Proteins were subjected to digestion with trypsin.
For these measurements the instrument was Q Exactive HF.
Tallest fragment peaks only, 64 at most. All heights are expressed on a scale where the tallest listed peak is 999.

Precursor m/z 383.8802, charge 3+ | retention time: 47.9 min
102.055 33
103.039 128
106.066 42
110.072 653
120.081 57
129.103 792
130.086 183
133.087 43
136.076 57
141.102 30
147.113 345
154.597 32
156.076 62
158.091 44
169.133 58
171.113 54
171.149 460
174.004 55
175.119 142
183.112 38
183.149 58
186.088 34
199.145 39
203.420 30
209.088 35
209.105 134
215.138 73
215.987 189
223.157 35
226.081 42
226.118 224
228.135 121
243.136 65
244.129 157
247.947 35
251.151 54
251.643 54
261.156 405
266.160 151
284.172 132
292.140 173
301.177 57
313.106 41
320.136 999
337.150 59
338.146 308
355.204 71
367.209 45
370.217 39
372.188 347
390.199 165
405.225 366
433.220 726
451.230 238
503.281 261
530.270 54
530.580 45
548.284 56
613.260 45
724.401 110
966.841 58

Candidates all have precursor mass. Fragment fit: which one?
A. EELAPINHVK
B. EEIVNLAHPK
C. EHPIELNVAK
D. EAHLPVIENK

D; EAHLPVIENK.

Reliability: high
Assigned peaks: 320.136 (b3-H2O), 129.103 (y1-H2O), 433.220 (b4-H2O), 110.072 (Imm-H), 261.156 (y2), 372.188 (y3-H2O), 147.113 (y1), 338.146 (b3), 503.281 (y4), 451.230 (b4), 226.118 (b4(2+)), 130.086 (y1-NH3), 390.199 (y3), 244.129 (y2-NH3), 209.105 (internal-AH), 215.138 (internal-IE-CO), 243.136 (internal-IE), 548.284 (b5), 251.151 (internal-HL), 530.270 (b5-H2O), 223.157 (internal-HL-CO), 102.055 (a1)